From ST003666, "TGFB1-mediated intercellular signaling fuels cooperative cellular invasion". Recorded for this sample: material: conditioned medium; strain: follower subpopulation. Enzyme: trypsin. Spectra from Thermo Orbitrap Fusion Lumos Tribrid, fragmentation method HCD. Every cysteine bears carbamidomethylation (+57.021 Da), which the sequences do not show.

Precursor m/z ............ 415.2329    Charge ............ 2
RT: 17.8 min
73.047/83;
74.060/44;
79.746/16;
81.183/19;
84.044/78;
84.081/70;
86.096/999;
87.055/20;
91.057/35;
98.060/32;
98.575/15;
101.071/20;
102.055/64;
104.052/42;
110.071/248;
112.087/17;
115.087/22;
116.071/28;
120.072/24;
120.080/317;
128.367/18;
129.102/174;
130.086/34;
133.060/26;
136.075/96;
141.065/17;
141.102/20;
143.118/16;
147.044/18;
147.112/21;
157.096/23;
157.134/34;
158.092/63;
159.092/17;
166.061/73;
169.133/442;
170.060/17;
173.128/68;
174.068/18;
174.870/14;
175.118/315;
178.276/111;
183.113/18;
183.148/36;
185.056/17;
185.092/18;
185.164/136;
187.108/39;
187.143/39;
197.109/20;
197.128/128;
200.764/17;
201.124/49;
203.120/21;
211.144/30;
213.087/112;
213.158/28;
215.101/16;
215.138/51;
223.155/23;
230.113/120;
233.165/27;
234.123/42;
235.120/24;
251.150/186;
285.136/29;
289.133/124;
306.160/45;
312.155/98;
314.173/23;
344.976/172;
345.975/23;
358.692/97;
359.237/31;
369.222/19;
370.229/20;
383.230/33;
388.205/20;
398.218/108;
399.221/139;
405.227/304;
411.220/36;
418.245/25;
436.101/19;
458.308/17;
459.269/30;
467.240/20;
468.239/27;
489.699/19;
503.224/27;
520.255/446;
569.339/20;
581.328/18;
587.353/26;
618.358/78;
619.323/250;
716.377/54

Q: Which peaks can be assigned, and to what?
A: 86.096 L/I immonium | 104.052 M immonium | 112.087 R-17 immonium | 158.092 y1-17 | 175.118 y1 | 183.148 a2 | 211.144 b2 | 289.133 y2-17 | 306.160 y2 | 312.155 internal PVD | 314.173 internal VDV | 358.692 y6^2 | 388.205 y3-17 | 405.227 y3 | 503.224 y4-17 | 520.255 y4 | 619.323 y5 | 716.377 y6

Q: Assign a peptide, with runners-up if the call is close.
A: IPVDVMR [high, 99%]

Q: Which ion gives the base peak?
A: m/z 86.096 represents L/I immonium, namely the immonium ion of leucine or isoleucine.